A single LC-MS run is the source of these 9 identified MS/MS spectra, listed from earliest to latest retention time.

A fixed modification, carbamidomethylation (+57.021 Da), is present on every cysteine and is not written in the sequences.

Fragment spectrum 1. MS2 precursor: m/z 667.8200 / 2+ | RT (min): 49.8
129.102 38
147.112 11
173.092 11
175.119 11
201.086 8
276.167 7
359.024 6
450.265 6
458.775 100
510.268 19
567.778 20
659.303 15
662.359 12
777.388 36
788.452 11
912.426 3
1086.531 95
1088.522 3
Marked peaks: a2 (173.09), y1 (175.12), b2 (201.09), y2 (276.17), y8^2+ (510.27), y9^2+ (567.78), precursor-NH3^2+ (659.30), y5 (662.36), y6 (777.39)
Best match: AEDNKDCLITR
Probability correct: 99%
Monoisotopic mass: 1333.6296 Da | Error: -3.1 ppm | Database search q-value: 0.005 | Species: Pseudomonas putida | Residues whose order the peaks leave open: A1-E2, N4-K5, C7-I9

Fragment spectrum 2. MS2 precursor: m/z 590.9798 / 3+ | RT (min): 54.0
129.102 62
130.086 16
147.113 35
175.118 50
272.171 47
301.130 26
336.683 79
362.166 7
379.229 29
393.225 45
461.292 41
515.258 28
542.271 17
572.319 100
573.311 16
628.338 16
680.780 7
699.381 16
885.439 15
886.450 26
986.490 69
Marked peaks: y1 (175.12), y2 (272.17), b6^2+ (336.68), b7^2+ (393.23), y5 (515.26), y6 (628.34), y7 (699.38), y9 (885.44), y10 (986.49)
Best match: HKTPAHITDAALGGEPR
Probability correct: 98%
Monoisotopic mass: 1769.9173 Da | Error: +0.2 ppm | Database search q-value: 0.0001 | Species: Pseudomonas putida | Residues whose order the peaks leave open: H1-H6, D9-A10, G13-E15

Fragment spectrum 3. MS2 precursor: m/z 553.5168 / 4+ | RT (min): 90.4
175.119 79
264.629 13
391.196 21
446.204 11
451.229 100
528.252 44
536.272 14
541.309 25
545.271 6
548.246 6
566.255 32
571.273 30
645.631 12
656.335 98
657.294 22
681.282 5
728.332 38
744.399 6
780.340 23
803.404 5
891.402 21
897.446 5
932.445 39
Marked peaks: y1 (175.12), y4^2+ (264.63), y3 (391.20), y7^2+ (446.20), y4 (528.25), y9^2+ (548.25), y5 (657.29), y6 (728.33), y7 (891.40)
Best match: MKQLSKAEAEGFYAEHSER
Probability correct: 90%
Monoisotopic mass: 2210.0426 Da | Error: -2.0 ppm | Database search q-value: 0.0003 | Species: Pseudomonas putida | Residues whose order the peaks leave open: M1-E10, G11-F12, S17-E18

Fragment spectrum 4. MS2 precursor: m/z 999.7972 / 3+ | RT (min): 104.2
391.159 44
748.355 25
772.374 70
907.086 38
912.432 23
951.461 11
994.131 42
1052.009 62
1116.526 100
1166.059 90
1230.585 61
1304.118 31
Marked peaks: b3 (391.16), y7 (748.36), y14^2+ (772.37), y24^3+ (912.43), precursor-NH3^3+ (994.13), y19^2+ (1052.01), y20^2+ (1116.53), y21^2+ (1166.06), y22^2+ (1230.59), y23^2+ (1304.12)
Best match: FDQFEVETTNKDGLREPQDSNSTSPR
Probability correct: 90%
Monoisotopic mass: 2996.3748 Da | Error: -1.7 ppm | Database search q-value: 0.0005 | Species: Pseudomonas putida | Residues whose order the peaks leave open: F1-D2, T8-D12, G13-D19, S20-R26

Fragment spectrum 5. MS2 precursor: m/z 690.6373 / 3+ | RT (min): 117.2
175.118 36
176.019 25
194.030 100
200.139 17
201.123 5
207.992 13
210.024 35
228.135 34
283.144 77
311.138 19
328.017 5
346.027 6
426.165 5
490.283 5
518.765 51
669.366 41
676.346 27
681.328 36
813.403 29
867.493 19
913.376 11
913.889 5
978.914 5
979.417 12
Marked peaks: y1 (175.12), a2 (200.14), b2 (228.14), y4 (490.28), y6 (676.35), y7 (813.40), y15-NH3^2+ (913.38), y16^2+ (978.91), y16^2+ 13C (979.42)
Best match: INHEM[Oxidation]EEETQHADALMR
Probability correct: 90%
Monoisotopic mass: 2068.8942 Da | Error: -2.0 ppm | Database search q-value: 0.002 | Residues whose order the peaks leave open: H3-Q10, A12-D13, A14-M16

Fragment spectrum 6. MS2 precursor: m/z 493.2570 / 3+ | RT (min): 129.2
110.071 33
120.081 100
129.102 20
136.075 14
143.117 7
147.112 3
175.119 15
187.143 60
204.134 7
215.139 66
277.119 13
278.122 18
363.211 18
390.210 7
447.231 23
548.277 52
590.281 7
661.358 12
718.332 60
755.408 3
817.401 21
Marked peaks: imm F (120.08), y1 (175.12), LT-CO internal (187.14), LT internal (215.14), y3 (390.21), y4 (447.23), y5 (548.28), y6 (661.36), b6 (718.33), b7 (817.40)
Best match: MRPFADVLTGQSR
Probability correct: 99%
Monoisotopic mass: 1476.7507 Da | Error: -1.1 ppm | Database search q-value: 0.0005 | Species: Pseudomonas putida | Residues whose order the peaks leave open: M1-D6, Q11-S12

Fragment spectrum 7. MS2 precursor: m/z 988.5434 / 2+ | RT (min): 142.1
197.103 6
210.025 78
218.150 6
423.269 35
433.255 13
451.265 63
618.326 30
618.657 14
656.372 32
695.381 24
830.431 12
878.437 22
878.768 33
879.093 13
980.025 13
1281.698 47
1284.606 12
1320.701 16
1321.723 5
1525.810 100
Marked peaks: y2 (218.15), a4 (423.27), b4-H2O (433.26), b4 (451.27), y7 (656.37), b6 (695.38), b16^2+ (830.43), precursor-NH3^2+ (980.03), y13 (1281.70), b12 (1320.70), y15 (1525.81)
Best match: LLSHPFPVVVACPGNAVAK
Probability correct: 90%
Monoisotopic mass: 1975.0713 Da | Error: +0.5 ppm | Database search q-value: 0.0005 | Species: Pseudomonas putida | Residues whose order the peaks leave open: L1-H4, P5-F6, P7-C12, P13-A16, A18-K19

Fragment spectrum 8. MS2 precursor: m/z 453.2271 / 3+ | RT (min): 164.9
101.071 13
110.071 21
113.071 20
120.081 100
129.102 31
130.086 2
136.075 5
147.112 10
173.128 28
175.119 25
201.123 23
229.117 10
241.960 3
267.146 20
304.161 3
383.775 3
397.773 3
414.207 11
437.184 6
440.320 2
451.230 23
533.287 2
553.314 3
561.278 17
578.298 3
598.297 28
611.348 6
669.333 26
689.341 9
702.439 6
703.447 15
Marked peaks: imm Q (101.07), imm F (120.08), y1 (175.12), y2 (304.16), b4 (414.21), y3 (451.23), b5 (561.28), y4 (598.30), y5 (669.33), b6 (689.34)
Best match: ARDAFQAFFER
Probability correct: 99%
Monoisotopic mass: 1356.6575 Da | Error: +1.5 ppm | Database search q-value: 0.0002 | Species: Pseudomonas putida | Residues whose order the peaks leave open: A1-A4

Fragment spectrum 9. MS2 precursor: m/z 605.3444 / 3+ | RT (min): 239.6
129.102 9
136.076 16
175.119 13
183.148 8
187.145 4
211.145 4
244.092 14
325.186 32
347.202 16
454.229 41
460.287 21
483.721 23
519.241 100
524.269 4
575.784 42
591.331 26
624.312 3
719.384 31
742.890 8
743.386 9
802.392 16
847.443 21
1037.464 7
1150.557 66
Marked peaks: y1 (175.12), y3 (347.20), y4 (460.29), b5-NH3 (524.27), y5 (591.33), y6 (719.38), y7 (847.44)
Best match: QLGIELVTLQQMIATR
Probability correct: 90%
Monoisotopic mass: 1813.0132 Da | Error: -1.0 ppm | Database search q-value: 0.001 | Species: Pseudomonas putida | Residues whose order the peaks leave open: Q1-L9, A14-T15

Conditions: Sample species: Pseudomonas putida KT2440. Recorded for this sample: strain: PaW85 (KT2440 isogenic); material: whole cells; genotype: wild type; medium: M9 glucose + casamino acids; time: mid-log phase. Peptides were produced with trypsin as the protease. Measurements were performed with LTQ Orbitrap XL as the instrument.